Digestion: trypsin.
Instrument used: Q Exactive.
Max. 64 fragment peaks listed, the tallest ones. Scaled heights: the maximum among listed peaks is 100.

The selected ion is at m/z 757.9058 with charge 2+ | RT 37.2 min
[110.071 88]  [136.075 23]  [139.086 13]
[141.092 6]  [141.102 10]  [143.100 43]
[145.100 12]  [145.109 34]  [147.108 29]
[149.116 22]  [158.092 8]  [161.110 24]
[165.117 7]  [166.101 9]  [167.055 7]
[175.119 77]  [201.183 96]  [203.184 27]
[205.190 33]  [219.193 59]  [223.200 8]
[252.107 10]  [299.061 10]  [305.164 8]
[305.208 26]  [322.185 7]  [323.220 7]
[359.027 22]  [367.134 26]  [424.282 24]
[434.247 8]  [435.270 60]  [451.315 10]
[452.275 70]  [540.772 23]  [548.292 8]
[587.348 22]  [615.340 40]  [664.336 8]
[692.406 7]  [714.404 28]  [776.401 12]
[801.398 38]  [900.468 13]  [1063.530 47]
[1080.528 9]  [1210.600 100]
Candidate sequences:
1. [iTRAQ8plex]-FYVHNDIFR | 99%
Intensity explained: 51%; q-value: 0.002; From protein: GTPase activating protein (SH3 domain) binding protein 1 (A0A0D3R0V5); Residues: 124-132; Protein's organism: Ctenopharyngodon idella; Precursor neutral mass: 1513.797 Da; Order not fixed by the main ion series: N5-D6
What each peak is:
[110.071 88] [H immonium]  [136.075 23] [Y immonium]  [139.086 13] [?]
[141.092 6] [?]  [141.102 10] [?]  [143.100 43] [?]
[145.100 12] [?]  [145.109 34] [?]  [147.108 29] [?]
[149.116 22] [?]  [158.092 8] [y1-NH3]  [161.110 24] [?]
[165.117 7] [?]  [166.101 9] [?]  [167.055 7] [?]
[175.119 77] [y1]  [201.183 96] [?]  [203.184 27] [?]
[205.190 33] [?]  [219.193 59] [?]  [223.200 8] [?]
[252.107 10] [HN internal]  [299.061 10] [?]  [305.164 8] [y2-NH3]
[305.208 26] [tag ion]  [322.185 7] [y2]  [323.220 7] [?]
[359.027 22] [?]  [367.134 26] [HND internal]  [424.282 24] [a1]
[434.247 8] [?]  [435.270 60] [y3]  [451.315 10] [?]
[452.275 70] [b1]  [540.772 23] [b6++]  [548.292 8] [?]
[587.348 22] [a2]  [615.340 40] [b2]  [664.336 8] [y5]
[692.406 7] [?]  [714.404 28] [b3]  [776.401 12] [?]
[801.398 38] [y6]  [900.468 13] [y7]  [1063.530 47] [y8]
[1080.528 9] [b6]  [1210.600 100] [?]